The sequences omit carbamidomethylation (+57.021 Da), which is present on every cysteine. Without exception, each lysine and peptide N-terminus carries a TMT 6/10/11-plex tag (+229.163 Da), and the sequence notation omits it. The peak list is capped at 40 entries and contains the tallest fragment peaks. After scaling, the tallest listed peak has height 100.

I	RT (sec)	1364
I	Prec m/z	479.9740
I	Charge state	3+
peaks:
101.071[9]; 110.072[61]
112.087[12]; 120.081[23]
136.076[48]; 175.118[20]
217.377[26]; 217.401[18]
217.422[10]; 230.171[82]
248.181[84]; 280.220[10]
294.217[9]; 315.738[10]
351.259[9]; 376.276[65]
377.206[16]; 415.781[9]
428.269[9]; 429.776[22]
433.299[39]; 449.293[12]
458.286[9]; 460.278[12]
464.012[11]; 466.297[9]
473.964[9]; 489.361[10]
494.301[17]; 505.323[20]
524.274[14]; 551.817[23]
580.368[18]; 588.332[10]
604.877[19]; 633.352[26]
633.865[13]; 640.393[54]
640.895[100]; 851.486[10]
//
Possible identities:
1) KAAEGFK (high)
Modifications: only the fixed ones | Chemical formula: C58[13C]12H115N12[15N]3O16 | Theoretical neutral mass: 1436.8960 Da | Error: +2.9 ppm | Neutral mass: 1436.900 Da | Stretches of unproven order: A2-E4
Annotated peaks: imm. F = 120.081, cleaved tag = 230.171, b1++ = 294.217, y1+ = 376.276, b4++ = 429.776, b5++ = 458.286, parent-H2O+++ = 473.964, y3+ = 580.368, y6+ = 851.486

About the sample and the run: The sample was taken from Rattus norvegicus. Conditions of this sample: material: adenohypophysis; multiplexed conditions: negative control and GnRH (gonadorelin) treated. Proteins were digested with trypsin. Peptides were fragmented with HCD and the spectra were recorded on Q Exactive HF.